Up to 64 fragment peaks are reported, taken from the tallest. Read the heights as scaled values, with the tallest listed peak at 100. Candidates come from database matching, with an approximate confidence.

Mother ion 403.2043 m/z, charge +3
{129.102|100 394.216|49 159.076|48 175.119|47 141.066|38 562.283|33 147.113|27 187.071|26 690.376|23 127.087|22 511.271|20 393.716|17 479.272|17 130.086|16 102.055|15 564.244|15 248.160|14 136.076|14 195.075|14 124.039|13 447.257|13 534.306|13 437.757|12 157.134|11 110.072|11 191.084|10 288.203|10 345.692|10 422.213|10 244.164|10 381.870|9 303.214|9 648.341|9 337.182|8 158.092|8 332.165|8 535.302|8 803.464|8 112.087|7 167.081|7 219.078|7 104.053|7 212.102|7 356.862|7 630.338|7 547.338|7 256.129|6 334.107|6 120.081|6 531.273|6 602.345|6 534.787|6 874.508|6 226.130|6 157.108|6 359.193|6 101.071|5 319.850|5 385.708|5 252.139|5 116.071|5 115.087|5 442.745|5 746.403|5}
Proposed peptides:
#1 GEM[+15.9949]AIKDAQTK, 99%
Mods: oxidation on M3; Intensity explained: 51%; Source protein: Keratin, type II cytoskeletal 8 (Krt8, P11679); Organism: Mus musculus; Order taken from the database: G1-E2, A8-Q9
Peaks accounted for: 147.11: y1, 248.16: y2, 447.26: y4, 562.28: y5, 690.38: y6, 345.69: y6++, 803.46: y7, 874.51: y8, 437.76: y8++, 511.27: y9++, 187.07: b2, 334.11: b3, 129.10: y1-H2O, 130.09: y1-NH3, 116.07: y2-NH3++, 359.19: y3-NH3, 337.18: y6-NH3++, 393.72: y7-NH3++, 479.27: y9-CH4SO++, 159.08: a2, 381.87: prec-CH4SO+++, 332.17: M[+15.9949]AI internal, 101.07: immonium Q, 102.06: immonium E, 104.05: immonium M

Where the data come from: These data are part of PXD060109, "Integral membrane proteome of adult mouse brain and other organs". The sample was prepared from Mus musculus. Conditions of this sample: genotype: wild type; material: intestine; extract: integral membrane fraction (carbonate-extracted); time: adult. enzyme=trypsin.